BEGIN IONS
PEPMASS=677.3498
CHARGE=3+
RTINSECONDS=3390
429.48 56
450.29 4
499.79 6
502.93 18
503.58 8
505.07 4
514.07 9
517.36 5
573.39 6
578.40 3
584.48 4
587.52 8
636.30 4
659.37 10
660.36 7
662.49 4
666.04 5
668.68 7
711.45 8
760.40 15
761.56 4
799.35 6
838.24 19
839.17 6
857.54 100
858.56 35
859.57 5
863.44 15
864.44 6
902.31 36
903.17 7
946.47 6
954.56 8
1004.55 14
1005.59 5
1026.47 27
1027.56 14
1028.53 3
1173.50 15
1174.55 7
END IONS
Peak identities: 517.36 y4, 760.40 y7 +GAD, 857.54 y8 +P, 429.48 y8(2+), 1004.55 y9 +F, 502.93 y9(2+), 584.48 y10(2+) +Y, 838.24 y14(2+), 902.31 y15(2+) +K, 863.44 b7, 1026.47 b8 +Y, 514.07 b8(2+), 1173.50 b9 +F, 587.52 b9(2+), 659.37 b6-18, 578.40 b9-18(2+), 761.56 y7 13C, 858.56 y8 13C, 864.44 b7 13C, 1005.59 y9 13C, 1027.56 b8 13C, 1174.55 b9 13C
What it could be:
1) NIKGTYWYFPGADELKK [0.99]
Elemental formula: C97H140N22O26
Monoisotopic mass: 2029.0309 Da
Error: -1.6 ppm
Explained intensity: 80%
Bond coverage: 7 of 16
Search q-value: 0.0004
Precursor neutral mass: 2029.028 Da
Order taken from the database: N1-I2, G4-W7, G11-D13, E14-K17

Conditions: Biological source: Magallana gigas. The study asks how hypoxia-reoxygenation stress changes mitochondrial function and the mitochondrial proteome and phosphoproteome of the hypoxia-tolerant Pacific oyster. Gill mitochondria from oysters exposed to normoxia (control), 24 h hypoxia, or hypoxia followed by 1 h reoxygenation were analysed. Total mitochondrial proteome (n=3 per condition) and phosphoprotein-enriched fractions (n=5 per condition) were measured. Sample conditions: material: gill mitochondria. Digestion of the proteins employed trypsin. Fragmentation = CID. Expect fragment mass errors of up to 0.5 m/z.